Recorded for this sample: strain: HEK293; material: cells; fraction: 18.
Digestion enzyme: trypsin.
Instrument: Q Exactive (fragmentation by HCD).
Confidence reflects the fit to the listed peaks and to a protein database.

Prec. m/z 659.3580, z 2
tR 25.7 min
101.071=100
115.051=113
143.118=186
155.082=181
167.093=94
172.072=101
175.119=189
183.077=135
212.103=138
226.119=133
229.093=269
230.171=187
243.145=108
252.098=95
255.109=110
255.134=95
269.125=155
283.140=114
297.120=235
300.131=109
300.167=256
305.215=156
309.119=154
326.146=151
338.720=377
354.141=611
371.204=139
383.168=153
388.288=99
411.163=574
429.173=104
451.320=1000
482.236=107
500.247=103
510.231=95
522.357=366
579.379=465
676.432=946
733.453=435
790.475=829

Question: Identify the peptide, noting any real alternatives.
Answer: EAGGGGVGGPGAK[TMTpro] (99%)

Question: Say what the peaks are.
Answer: 451.320 is y1+ | 676.432 is y4+ | 790.475 is y6+ | 354.141 is b5-H2O+ | 411.163 is b6-H2O+ | 579.379 is y3+ | 733.453 is y5+ | 522.357 is y2+ | 229.093 is int. GGGG | 297.120 is b4-H2O+ | 155.082 is int. GP | 305.215 is whole tag | 269.125 is int. GGPG | 212.103 is int. GGP | 183.077 is b2-H2O+ | 226.119 is int. PGA | 283.140 is int. GPGA | 115.051 is int. GG | 429.173 is b6+ | 172.072 is int. GGG | 510.231 is b7-H2O+

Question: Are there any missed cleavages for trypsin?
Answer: No.

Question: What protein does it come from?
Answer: SERPINE1 mRNA-binding protein 1 (SERBP1, Q8NC51), residues 40 to 52.

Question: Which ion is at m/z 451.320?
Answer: m/z 451.320 represents y1+, namely the last residue (K), charge 1+.